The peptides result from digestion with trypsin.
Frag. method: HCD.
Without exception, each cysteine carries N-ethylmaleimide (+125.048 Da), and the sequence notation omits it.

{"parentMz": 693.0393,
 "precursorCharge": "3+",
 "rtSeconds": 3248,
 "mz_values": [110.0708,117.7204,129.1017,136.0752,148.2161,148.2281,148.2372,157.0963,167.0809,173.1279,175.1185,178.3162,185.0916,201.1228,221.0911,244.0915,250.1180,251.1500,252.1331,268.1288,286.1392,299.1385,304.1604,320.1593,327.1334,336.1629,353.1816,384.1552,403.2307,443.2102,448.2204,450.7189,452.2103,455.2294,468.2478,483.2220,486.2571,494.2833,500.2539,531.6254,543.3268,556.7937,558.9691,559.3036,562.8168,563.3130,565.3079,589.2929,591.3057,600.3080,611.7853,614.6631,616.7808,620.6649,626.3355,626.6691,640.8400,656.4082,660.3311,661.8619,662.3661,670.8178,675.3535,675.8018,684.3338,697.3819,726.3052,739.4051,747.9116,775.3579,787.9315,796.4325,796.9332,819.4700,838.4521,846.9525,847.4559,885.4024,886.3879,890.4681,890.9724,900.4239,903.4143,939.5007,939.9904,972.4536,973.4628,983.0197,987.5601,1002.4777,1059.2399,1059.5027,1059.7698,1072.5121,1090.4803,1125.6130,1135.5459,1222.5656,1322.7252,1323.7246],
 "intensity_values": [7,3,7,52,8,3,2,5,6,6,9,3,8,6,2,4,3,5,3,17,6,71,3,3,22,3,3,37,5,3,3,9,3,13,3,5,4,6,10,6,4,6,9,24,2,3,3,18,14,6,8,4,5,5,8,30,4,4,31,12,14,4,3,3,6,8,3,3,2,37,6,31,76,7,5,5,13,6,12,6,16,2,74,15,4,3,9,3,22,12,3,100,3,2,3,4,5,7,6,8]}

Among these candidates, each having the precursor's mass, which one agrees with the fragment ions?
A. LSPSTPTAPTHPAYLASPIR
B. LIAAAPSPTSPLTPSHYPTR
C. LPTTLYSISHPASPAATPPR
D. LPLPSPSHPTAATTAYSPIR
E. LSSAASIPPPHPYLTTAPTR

The answer is A. Matched b and y ions stand at 16 for A, 2 for B, 2 for C, 1 for D and 2 for E.

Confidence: firm, 99%
Ion assignments: 110.0708: imm H, 136.0752: imm Y, 173.1279: a2, 175.1185: y1, 201.1228: b2, 468.2478: b5-H2O, 486.2571: b5, 494.2833: y9^2, 543.3268: y5, 562.8168: y10^2, 563.3130: y10^2+i, 626.3355: y18^3, 656.4082: y6, 661.8619: y12^2, 662.3661: y12^2+i, 697.3819: y13^2, 747.9116: y14^2, 796.4325: y15^2, 819.4700: y7, 846.9525: y16^2, 890.4681: y17^2, 987.5601: y9, 1322.7252: y12, 1323.7246: y12+i